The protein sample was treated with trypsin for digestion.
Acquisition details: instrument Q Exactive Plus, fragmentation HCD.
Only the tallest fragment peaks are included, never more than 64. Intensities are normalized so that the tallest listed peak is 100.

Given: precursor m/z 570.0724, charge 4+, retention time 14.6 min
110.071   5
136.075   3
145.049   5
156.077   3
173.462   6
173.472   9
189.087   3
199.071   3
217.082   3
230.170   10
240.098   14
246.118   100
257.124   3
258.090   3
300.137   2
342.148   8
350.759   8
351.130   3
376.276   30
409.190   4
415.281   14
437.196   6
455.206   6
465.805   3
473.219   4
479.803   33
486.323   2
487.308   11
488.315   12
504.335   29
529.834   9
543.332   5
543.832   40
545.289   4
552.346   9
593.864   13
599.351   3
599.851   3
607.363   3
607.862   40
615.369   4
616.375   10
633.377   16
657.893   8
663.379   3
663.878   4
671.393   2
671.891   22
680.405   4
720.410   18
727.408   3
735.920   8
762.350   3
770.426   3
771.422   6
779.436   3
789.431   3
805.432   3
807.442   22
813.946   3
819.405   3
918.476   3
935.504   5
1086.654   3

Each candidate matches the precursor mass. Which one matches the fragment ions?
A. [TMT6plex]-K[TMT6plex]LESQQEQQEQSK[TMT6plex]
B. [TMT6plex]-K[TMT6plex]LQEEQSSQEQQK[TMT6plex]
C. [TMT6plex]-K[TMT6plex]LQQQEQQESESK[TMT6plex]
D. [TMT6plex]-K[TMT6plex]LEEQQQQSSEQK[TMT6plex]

D fits best.

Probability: 0.99
Marked peaks: int SE-CO = 189.087; int SE-H2O = 199.071; int SE = 217.082; whole tag = 230.170; int QQ = 257.124; b2++ = 350.759; y1 = 376.276; b3++ = 415.281; b4++ = 479.803; y2-H2O = 486.323; y2-NH3 = 487.308; y2 = 504.335; b5++ = 543.832; b6-NH3++ = 599.351; b6-NH3++ 13C = 599.851; b6++ = 607.862; y3-H2O = 615.369; y3 = 633.377; b7-NH3++ = 663.379; b7-NH3++ 13C = 663.878; b7++ = 671.891; y4 = 720.410; b8-NH3++ = 727.408; b8++ = 735.920; b9-H2O++ = 770.426; b9++ = 779.436; y5-H2O = 789.431; y5 = 807.442; b10-H2O++ = 813.946; y6-NH3 = 918.476; y6 = 935.504; b5 = 1086.654